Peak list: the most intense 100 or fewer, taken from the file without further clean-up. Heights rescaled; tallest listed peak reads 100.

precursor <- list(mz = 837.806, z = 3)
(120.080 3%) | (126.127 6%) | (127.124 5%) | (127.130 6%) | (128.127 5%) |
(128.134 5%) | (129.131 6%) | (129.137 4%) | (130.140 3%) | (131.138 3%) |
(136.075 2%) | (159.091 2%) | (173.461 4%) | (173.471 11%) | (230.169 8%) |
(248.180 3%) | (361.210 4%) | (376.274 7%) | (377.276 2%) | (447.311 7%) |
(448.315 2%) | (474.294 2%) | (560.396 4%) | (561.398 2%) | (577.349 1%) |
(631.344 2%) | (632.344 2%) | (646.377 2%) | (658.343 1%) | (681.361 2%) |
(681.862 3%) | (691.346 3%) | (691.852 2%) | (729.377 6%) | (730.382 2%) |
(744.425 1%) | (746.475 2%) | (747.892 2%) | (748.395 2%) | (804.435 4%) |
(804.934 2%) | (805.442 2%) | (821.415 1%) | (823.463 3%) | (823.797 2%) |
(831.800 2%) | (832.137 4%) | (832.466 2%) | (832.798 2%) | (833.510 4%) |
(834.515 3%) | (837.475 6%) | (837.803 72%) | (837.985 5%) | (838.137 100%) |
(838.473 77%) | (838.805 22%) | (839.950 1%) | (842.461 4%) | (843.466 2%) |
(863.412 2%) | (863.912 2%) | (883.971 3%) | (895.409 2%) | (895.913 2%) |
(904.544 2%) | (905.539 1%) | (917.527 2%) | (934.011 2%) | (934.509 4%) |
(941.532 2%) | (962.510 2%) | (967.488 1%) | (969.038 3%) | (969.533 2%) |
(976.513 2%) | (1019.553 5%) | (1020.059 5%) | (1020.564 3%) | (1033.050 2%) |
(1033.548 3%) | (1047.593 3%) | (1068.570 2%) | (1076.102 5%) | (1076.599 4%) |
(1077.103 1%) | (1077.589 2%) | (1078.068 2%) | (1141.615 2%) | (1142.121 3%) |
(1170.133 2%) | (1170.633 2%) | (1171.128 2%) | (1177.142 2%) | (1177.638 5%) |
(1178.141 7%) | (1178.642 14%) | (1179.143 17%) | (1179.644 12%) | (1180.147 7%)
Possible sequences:
  (+229.16)-MLTAGTLAGGQELLASWLAK(+229.16) plus a sodium ion in place of a proton (+21.982 Da), site not determined: 0.90
Protein's organism: Chaetomium thermophilum; Observed mass: 2510.396 Da
Fragment annotation: tag reporter = 126.127, tag reporter = 127.124, tag reporter = 127.130, tag reporter = 128.127, tag reporter = 128.134, tag reporter = 129.131, tag reporter = 129.137, tag reporter = 130.140, tag reporter = 131.138, imm(W) = 159.091, cleaved tag = 230.169, b(1)+ = 361.210, y(1)+ = 376.274, y(1)+ isotope = 377.276, y(2)+ = 447.311, y(2)+ isotope = 448.315, b(2)+ = 474.294, y(3)+ = 560.396, y(3)+ isotope = 561.398, b(4)+ = 646.377, y(4)+ = 746.475, p-H2O+++ = 831.800, p-NH3+++ = 832.137, p-NH3+++ isotope = 832.466, p-NH3+++ 2nd isotope = 832.798, y(5)+ = 833.510, y(5)+ isotope = 834.515, p+++ = 837.803, p+++ isotope = 838.137, p+++ 2nd isotope = 838.473, p+++ 3rd isotope = 838.805, y(6)+ = 904.544, y(6)+ isotope = 905.539, b(7)+ = 917.527, y(17)++ = 969.038, y(17)++ isotope = 969.533, y(18)++ = 1019.553, y(18)++ isotope = 1020.059, y(18)++ 2nd isotope = 1020.564, y(19)++ = 1076.102, y(19)++ isotope = 1076.599, y(19)++ 2nd isotope = 1077.103

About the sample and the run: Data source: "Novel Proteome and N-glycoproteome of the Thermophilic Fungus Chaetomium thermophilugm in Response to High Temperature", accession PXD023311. Taxon: Thermochaetoides thermophila. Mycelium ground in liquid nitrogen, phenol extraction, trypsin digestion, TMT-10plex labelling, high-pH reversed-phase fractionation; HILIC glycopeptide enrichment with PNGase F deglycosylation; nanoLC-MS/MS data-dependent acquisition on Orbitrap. Sample conditions: strain: CGMCC 3.17990; material: mycelium; medium: CCM medium; time: 3 days growth; temperature: 30, 50 and 55 °C mixed in one TMT set; fraction: 14. The digesting enzyme was trypsin. The spectra come from Q Exactive Plus, and fragmentation was by HCD.